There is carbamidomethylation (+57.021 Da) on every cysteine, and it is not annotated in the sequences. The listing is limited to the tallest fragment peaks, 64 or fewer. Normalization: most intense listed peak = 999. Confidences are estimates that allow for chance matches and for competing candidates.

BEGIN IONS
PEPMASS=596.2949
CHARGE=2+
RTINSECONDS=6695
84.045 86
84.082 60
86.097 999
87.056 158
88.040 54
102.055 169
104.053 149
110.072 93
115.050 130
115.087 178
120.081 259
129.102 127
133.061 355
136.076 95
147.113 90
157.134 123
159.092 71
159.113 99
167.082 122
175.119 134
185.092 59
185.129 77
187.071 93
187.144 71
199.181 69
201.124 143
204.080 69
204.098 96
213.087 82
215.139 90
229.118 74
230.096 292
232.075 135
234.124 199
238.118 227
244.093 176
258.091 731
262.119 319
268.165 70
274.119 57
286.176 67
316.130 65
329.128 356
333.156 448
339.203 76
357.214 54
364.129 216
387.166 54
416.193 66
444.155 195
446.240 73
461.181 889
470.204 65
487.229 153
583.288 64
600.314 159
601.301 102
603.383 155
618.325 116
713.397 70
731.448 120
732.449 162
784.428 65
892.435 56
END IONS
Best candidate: NFALTAIPCAN
Certainty: 0.99
Alternative assignments: n/a
PTMs: only the fixed ones
Molecular formula: C52H82N14O16S
Monoisotopic mass: 1190.5754 Da
Precursor mass error: -0.1 ppm
Matched intensity: 67%
Measured neutral mass: 1190.575 Da
Order not shown by the fragments: N1-F2, T5-A6
Marked peaks: 133.061 -> y1+ | 204.098 -> y2+ | 364.129 -> y3+ | 461.181 -> y4+ | 262.119 -> b2+ | 333.156 -> b3+ | 446.240 -> b4+ | 618.325 -> b6+ | 115.050 -> y1-H2O+ | 187.071 -> y2-NH3+ | 444.155 -> y4-NH3+ | 316.130 -> b3-NH3+ | 600.314 -> b6-H2O+ | 601.301 -> b6-NH3+ | 713.397 -> b7-H2O+ | 87.056 -> a1+ | 234.124 -> a2+ | 157.134 -> AL-CO internal | 185.129 -> AL internal | 187.144 -> LT-CO internal | 204.080 -> CA-CO internal | 215.139 -> LT internal | 230.096 -> PC-CO internal | 232.075 -> CA internal | 258.091 -> PC internal | 268.165 -> ALT-H2O internal | 286.176 -> ALT internal | 329.128 -> PCA internal | 357.214 -> ALTA internal | 86.097 -> imm(L/I) | 120.081 -> imm(F)

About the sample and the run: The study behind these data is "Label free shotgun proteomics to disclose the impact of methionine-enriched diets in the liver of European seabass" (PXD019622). Taxonomy: Dicentrarchus labrax. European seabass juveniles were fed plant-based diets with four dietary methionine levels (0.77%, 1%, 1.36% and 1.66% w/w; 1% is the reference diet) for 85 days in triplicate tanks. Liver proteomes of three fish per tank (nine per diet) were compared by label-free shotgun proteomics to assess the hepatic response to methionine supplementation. Sample details: material: liver; time: 85 days of feeding. enzyme=trypsin. The data come from Q Exactive.